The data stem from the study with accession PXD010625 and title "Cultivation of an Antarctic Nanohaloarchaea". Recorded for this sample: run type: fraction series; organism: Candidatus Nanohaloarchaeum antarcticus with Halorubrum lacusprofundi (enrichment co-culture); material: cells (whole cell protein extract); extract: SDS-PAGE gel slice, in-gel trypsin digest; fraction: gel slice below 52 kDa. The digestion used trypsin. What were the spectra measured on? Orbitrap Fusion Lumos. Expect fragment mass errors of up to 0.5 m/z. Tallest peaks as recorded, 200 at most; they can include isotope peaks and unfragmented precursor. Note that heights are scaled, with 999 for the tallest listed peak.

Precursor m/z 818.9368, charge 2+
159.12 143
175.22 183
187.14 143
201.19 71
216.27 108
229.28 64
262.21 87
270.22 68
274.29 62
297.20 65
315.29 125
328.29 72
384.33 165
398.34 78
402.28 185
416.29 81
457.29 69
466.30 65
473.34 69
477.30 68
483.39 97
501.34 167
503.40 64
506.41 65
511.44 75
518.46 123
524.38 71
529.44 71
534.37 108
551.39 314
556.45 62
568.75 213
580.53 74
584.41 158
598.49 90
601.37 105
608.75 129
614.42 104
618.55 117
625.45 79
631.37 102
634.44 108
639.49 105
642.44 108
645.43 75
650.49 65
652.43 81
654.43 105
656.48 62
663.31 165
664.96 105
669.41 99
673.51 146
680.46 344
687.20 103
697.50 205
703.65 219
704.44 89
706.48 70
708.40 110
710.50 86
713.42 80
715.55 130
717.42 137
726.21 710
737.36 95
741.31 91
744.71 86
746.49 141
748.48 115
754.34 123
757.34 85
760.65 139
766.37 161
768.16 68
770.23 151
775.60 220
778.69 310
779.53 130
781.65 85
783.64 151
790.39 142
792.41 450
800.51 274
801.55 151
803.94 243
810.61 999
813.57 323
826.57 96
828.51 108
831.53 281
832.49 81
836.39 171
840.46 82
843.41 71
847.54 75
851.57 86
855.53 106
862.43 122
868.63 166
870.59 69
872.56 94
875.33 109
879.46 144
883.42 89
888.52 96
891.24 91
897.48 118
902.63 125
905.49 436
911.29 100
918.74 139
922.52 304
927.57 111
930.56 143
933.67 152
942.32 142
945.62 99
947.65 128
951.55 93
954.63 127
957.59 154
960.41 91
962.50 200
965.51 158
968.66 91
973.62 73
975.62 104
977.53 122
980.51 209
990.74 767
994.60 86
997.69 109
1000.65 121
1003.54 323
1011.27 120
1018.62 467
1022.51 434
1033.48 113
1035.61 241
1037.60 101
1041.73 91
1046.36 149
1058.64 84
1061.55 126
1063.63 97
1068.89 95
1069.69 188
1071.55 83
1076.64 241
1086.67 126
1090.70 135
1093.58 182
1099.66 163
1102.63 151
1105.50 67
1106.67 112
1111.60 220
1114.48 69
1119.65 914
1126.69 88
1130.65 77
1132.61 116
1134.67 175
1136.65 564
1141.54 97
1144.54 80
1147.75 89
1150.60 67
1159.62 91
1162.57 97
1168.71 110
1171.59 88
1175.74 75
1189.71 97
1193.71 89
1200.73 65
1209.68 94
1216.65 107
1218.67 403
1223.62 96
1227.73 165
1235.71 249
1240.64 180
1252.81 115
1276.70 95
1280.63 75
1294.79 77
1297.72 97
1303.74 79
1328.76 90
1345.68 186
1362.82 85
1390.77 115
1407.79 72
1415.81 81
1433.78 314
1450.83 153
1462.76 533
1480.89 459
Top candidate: SVSQVTLLEEGYRR, 0.99
PTMs: none; Monoisotopic mass: 1635.8580 Da; Cleavages seen: 10 of 13; Observed mass: 1635.859 Da; Residues whose order the peaks leave open: S1-V2, G11-R13
Marked peaks: a2+ = 159.12, y1+ = 175.22, b2+ = 187.14, b3+ = 274.29, b4+ = 402.28, a5+ = 473.34, y3-NH3+ = 477.30, b5-H2O+ = 483.39, b5+ = 501.34, y4-NH3+ = 534.37, y4+ = 551.39, b6-H2O+ = 584.41, y5+ = 680.46, y12++ = 726.21, y6-NH3+ = 792.41, b8+ = 828.51, y7-NH3+ = 905.49, y7+ = 922.52, b9+ = 957.59, y8+ = 1035.61, b10+ = 1086.67, y9-NH3+ = 1119.65, y9+ = 1136.65, y10-NH3+ = 1218.67, y10+ = 1235.71, y12-NH3+ = 1433.78, y12+ = 1450.83, b13+ = 1462.76